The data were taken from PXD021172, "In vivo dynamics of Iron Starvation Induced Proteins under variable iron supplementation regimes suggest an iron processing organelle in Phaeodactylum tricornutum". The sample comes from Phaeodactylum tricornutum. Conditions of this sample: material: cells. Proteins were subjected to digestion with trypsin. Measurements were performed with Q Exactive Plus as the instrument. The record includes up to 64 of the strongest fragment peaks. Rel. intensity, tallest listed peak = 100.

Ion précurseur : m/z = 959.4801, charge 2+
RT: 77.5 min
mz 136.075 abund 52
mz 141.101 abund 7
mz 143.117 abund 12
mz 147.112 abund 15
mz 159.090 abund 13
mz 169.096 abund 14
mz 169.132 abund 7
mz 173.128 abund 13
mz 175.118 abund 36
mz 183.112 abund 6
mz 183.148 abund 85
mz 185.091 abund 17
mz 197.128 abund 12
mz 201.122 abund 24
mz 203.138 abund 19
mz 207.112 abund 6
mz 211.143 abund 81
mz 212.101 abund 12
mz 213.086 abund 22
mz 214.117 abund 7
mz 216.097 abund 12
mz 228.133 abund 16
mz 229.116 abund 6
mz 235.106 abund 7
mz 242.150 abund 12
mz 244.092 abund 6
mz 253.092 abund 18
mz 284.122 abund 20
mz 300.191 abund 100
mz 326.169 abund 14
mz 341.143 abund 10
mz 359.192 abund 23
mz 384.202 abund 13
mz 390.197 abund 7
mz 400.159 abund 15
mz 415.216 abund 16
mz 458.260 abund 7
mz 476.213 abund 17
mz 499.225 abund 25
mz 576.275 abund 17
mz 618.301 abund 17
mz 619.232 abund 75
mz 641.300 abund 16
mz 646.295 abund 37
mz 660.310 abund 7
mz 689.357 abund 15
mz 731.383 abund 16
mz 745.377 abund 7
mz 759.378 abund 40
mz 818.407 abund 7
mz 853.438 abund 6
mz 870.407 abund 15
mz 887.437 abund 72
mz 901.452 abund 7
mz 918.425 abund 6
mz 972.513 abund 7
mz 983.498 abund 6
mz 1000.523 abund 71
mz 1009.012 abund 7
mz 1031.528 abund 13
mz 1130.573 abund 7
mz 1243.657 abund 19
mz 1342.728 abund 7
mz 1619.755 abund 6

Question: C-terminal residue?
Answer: Alanine, i.e. A.

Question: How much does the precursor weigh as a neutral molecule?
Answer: It comes to 1916.946 Da, via (m/z − 1.00728) × 2.

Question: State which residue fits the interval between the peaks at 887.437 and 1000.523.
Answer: Difference 113.086, in line with leucine or isoleucine (L/I) (residue mass 113.084).

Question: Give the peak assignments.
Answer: 203.138 (y2) | 300.191 (y3) | 415.216 (y4) | 918.425 (y9) | 384.202 (b3) | 499.225 (b4) | 646.295 (b5) | 759.378 (b6) | 887.437 (b7) | 1000.523 (b8) | 870.407 (b7-NH3) | 983.498 (b8-NH3) | 618.301 (a5) | 731.383 (a6) | 244.092 (int. ADG) | 284.122 (int. PAD) | 326.169 (int. DPL) | 341.143 (int. PADG) | 400.159 (int. FHD) | 619.232 (int. PADGYD) | 136.075 (imm. Y)

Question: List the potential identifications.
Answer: VFHDFLQLPADGYDPLA - 90%